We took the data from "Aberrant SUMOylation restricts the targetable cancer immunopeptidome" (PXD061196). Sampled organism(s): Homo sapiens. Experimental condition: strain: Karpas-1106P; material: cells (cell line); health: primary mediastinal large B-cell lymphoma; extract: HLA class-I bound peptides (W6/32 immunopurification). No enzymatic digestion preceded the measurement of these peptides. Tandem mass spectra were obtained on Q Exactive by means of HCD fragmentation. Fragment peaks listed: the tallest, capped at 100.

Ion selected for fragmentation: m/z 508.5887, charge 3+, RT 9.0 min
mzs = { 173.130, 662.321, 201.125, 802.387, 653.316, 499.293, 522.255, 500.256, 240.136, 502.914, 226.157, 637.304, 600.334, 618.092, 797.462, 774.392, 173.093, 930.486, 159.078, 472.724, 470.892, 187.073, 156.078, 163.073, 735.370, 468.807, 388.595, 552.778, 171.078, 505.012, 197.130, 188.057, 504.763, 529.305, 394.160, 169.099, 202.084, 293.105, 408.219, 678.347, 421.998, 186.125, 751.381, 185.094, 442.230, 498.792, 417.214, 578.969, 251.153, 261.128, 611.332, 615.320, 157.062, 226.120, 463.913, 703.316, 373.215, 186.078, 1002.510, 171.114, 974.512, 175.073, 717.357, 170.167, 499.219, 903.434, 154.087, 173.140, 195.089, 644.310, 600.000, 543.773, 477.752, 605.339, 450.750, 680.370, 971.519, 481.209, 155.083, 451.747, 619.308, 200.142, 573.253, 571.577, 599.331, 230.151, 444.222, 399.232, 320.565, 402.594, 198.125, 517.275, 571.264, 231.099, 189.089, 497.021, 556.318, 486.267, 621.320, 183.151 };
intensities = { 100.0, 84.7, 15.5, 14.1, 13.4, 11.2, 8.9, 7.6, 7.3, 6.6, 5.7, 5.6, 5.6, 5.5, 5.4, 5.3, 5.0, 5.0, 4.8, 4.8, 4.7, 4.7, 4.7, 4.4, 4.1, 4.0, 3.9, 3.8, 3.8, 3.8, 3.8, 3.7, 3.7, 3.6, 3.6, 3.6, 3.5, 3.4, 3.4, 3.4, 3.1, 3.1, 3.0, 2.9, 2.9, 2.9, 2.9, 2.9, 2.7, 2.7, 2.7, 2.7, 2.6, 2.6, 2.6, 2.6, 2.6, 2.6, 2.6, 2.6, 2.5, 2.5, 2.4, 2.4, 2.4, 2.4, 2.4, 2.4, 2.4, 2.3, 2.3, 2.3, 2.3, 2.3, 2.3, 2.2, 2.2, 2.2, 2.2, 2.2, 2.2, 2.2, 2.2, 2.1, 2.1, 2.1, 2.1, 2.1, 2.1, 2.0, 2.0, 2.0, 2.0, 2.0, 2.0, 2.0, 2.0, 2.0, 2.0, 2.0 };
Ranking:
  SIGGRGSSSGGVKSSGGS (very likely, 90%)
Modified residues: none
Monoisotopic mass: 1522.7336 Da
Explained intensity: 52%
Bond coverage: 8 of 17
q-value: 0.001
Source protein: Keratin, type II cytoskeletal 1 (KRT1, P04264)
Residues: 612-629
Measured neutral mass: 1522.744 Da
Order taken from the database: S1-I2, G3-S7, S14-G16, G17-S18
Interpreted peaks: 157.06 -> internal SS-H2O | 163.07 -> y2 | 171.11 -> internal IG | 173.13 -> a2 | 175.07 -> internal SS | 201.13 -> b2 | 202.08 -> y3-H2O | 230.15 -> a3 | 240.14 -> b3-H2O | 394.16 -> y5 | 502.91 -> p-NH3+++ | 522.26 -> y6 | 615.32 -> b7 | 621.32 -> y7 | 653.32 -> y16-H2O++ | 662.32 -> y16++ | 678.35 -> y8 | 717.36 -> y9-H2O | 735.37 -> y9 | 903.43 -> b11 | 974.51 -> a12 | 1002.51 -> b12